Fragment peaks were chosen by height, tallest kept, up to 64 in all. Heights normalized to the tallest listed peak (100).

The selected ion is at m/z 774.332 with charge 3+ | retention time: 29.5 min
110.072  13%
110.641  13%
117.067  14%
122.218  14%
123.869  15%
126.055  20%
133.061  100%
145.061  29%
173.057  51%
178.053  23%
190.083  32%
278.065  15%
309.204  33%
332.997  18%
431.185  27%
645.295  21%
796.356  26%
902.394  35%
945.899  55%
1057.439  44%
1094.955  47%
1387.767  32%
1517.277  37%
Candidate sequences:
1. SGSTGQWHSESGSFRPDSPGSGN [fairly confident]
Mods: none; Elemental formula: C95H137N31O38; Calculated monoisotopic mass: 2319.9741 Da; Share of listed intensity explained: 66%; Cleavages seen: 7 of 22; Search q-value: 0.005; Source protein: Fibrinogen alpha chain (FGA, P02671); Position in protein: 380-402; Order taken from the database: S1-G2, S3-E10, S11-R15, P16-D17, P19-S21
Assigned peaks: 110.072 [imm(H)]; 117.067 [a2]; 133.061 [y1]; 145.061 [b2]; 173.057 [y2-NH3]; 190.083 [y2]; 431.185 [y5]; 796.356 [b15++]; 902.394 [b17++]; 945.899 [b18++]; 1057.439 [b10]; 1094.955 [b22++]

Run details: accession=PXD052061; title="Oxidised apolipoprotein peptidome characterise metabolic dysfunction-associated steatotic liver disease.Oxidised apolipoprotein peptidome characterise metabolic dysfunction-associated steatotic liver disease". Sample from Homo sapiens. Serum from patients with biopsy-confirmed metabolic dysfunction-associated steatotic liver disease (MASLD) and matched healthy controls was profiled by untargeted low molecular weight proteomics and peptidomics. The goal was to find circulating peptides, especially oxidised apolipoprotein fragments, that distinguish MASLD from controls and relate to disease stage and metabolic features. The sample: material: serum. Sample preparation did not include digestion with a protease. Run on Q Exactive.